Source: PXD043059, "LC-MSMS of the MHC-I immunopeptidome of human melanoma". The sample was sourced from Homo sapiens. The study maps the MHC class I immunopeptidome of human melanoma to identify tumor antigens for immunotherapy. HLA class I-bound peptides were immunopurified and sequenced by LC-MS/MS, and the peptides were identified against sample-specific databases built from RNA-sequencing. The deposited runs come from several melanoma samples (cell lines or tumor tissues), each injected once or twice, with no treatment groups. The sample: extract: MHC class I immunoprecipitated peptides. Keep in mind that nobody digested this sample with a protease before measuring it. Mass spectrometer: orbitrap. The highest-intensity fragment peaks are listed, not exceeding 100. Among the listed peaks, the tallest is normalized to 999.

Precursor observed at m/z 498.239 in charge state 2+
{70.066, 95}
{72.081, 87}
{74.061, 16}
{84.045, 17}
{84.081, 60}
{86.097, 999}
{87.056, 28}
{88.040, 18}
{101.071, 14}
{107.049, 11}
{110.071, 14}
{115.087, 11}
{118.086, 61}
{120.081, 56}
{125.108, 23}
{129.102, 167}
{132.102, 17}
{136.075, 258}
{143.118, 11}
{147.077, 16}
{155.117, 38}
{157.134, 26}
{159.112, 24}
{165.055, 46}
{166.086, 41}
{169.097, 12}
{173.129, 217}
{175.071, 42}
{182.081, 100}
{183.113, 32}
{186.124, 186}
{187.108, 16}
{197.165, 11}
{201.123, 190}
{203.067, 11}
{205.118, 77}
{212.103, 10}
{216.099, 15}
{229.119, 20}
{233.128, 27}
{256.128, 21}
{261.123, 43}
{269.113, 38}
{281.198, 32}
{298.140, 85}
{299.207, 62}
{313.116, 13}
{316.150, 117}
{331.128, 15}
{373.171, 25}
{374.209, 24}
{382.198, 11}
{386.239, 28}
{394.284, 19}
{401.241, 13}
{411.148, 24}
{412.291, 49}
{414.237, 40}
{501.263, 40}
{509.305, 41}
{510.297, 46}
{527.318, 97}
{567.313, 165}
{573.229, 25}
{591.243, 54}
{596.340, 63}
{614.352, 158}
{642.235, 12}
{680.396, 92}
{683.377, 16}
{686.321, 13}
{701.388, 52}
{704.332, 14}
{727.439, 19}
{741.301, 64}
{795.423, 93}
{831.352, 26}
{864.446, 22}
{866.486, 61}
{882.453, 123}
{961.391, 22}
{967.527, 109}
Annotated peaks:
118.09 y1 +V
205.12 y2 +S
216.10 b2 +QS
331.13 b3 +D
591.24 b5 +PY
704.33 b6 +L
187.11 y2-H2O
313.12 b3-H2O
411.15 b4-NH3
573.23 b5-H2O
686.32 b6-H2O
101.07 a1
374.21 int. PYL
70.07 Imm-P
72.08 Imm-V
84.05 Imm-Q-NH3
86.10 Imm-L/I
88.04 Imm-D
136.08 Imm-Y
Proposed sequence: QSDPYLSSV, probability 99%
PTMs: none
Molecular formula: C43H66N10O17
Theoretical neutral mass: 994.4607 Da
Backbone bonds with an ion: 6 of 8